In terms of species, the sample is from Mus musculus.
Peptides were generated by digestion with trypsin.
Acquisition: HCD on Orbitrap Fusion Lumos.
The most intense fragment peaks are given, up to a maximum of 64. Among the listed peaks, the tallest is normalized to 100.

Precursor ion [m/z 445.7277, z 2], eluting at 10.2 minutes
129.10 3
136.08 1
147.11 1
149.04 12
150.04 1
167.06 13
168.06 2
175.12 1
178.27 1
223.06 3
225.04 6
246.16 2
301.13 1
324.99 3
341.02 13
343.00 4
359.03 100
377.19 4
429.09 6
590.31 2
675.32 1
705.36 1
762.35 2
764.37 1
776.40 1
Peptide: KSWQDAR (confidence 90%)
Modified residues: none
Elemental formula: C38H59N13O12
Calculated mass: 889.4406 Da
Matched intensity: 3%
Bonds covered: 4 of 6
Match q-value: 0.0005
Precursor neutral mass: 889.441 Da
Residues the ladder does not order: W3-D5
Labelled peaks:
y1 175.12
y2 246.16
y5 675.32
y6 762.35